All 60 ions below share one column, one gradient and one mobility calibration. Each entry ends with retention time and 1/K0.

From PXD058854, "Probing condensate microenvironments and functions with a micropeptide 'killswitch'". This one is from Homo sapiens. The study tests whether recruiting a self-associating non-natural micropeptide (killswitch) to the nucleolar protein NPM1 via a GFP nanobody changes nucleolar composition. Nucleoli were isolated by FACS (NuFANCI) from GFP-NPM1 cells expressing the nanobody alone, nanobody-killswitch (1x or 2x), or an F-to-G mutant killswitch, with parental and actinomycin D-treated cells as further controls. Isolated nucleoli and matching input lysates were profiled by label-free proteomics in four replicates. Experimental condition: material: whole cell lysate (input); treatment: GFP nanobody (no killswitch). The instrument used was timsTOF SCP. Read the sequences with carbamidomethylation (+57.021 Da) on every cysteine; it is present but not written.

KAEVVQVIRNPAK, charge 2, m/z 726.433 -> 1/K0 1.030, RT 18.7 min
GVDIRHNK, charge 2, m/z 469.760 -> 1/K0 0.821, RT 10.8 min
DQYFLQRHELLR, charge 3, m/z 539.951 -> 1/K0 0.808, RT 31.3 min
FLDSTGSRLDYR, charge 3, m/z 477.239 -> 1/K0 0.764, RT 26.0 min
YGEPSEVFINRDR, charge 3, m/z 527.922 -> 1/K0 0.831, RT 26.8 min
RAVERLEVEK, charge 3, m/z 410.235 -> 1/K0 0.747, RT 13.5 min
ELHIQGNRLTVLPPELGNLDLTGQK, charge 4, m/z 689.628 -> 1/K0 0.949, RT 48.7 min
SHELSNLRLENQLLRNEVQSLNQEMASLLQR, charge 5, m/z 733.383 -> 1/K0 0.939, RT 60.3 min
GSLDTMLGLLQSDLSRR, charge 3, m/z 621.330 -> 1/K0 0.820, RT 57.5 min
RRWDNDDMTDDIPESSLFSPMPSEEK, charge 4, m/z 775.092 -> 1/K0 0.993, RT 42.6 min
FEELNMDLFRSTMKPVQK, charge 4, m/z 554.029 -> 1/K0 0.853, RT 43.2 min
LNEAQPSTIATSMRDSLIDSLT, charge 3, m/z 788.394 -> 1/K0 0.948, RT 53.6 min
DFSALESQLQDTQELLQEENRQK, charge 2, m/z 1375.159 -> 1/K0 1.398, RT 51.6 min
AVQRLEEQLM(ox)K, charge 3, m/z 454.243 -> 1/K0 0.709, RT 25.8 min
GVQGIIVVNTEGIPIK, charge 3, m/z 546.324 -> 1/K0 0.811, RT 45.6 min
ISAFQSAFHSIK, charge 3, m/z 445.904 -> 1/K0 0.748, RT 33.6 min
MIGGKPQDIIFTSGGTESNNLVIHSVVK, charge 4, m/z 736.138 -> 1/K0 0.976, RT 42.8 min
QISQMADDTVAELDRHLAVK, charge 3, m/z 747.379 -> 1/K0 0.969, RT 42.8 min
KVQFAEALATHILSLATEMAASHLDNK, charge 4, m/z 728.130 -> 1/K0 0.996, RT 62.7 min
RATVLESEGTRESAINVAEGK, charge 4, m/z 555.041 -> 1/K0 0.852, RT 24.4 min
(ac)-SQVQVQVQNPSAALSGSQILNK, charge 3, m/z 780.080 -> 1/K0 1.060, RT 43.1 min
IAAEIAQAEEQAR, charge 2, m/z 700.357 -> 1/K0 0.967, RT 24.8 min
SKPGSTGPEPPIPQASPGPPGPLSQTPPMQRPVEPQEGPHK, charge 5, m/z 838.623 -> 1/K0 1.054, RT 34.4 min
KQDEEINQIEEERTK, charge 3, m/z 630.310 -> 1/K0 0.874, RT 17.0 min
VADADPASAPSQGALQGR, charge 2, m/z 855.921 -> 1/K0 1.075, RT 20.1 min
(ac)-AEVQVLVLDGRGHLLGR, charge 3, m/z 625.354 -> 1/K0 0.887, RT 49.3 min
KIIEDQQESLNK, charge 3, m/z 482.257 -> 1/K0 0.743, RT 15.4 min
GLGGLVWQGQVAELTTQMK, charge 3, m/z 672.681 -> 1/K0 0.909, RT 51.6 min
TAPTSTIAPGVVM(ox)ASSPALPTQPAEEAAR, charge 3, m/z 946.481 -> 1/K0 1.053, RT 43.3 min
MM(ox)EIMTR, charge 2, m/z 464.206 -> 1/K0 0.817, RT 26.7 min
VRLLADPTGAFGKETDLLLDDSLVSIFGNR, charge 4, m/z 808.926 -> 1/K0 1.072, RT 62.6 min
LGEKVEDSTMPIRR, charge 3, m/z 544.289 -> 1/K0 0.844, RT 20.4 min
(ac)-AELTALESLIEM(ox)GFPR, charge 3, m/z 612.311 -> 1/K0 0.865, RT 64.8 min
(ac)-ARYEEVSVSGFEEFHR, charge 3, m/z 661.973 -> 1/K0 0.948, RT 38.5 min
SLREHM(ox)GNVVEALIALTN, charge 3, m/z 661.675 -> 1/K0 0.842, RT 58.1 min
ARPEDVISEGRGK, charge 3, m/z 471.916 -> 1/K0 0.781, RT 15.4 min
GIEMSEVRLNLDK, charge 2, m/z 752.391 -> 1/K0 1.066, RT 35.7 min
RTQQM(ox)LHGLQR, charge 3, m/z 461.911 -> 1/K0 0.755, RT 15.6 min
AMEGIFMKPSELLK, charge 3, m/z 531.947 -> 1/K0 0.853, RT 44.8 min
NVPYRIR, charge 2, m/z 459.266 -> 1/K0 0.817, RT 16.6 min
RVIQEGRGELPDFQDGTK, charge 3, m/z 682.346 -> 1/K0 0.881, RT 25.8 min
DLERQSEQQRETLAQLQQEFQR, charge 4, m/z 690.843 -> 1/K0 0.894, RT 39.4 min
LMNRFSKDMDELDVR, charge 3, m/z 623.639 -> 1/K0 0.850, RT 23.3 min
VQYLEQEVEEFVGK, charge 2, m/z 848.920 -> 1/K0 1.097, RT 49.3 min
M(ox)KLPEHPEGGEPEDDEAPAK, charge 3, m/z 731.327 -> 1/K0 0.904, RT 19.4 min
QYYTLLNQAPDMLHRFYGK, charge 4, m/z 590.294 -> 1/K0 0.844, RT 47.8 min
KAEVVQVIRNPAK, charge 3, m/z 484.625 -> 1/K0 0.825, RT 18.7 min
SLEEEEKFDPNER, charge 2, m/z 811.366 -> 1/K0 1.045, RT 21.3 min
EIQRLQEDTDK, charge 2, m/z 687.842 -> 1/K0 0.964, RT 13.4 min
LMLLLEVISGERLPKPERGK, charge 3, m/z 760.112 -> 1/K0 0.949, RT 51.0 min
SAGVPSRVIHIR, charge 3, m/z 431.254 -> 1/K0 0.744, RT 20.7 min
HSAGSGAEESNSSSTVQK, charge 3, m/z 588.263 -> 1/K0 0.881, RT 10.7 min
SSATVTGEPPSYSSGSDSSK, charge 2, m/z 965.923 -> 1/K0 1.107, RT 16.7 min
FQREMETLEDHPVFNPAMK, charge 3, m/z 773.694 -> 1/K0 1.065, RT 35.3 min
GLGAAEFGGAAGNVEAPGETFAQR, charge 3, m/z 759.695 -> 1/K0 1.014, RT 39.0 min
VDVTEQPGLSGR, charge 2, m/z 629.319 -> 1/K0 0.903, RT 20.8 min
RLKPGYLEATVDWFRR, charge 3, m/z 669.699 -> 1/K0 0.985, RT 40.5 min
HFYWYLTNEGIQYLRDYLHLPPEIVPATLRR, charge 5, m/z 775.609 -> 1/K0 1.010, RT 61.9 min
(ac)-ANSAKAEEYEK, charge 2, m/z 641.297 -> 1/K0 0.968, RT 13.4 min
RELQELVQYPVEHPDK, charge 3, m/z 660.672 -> 1/K0 0.910, RT 30.0 min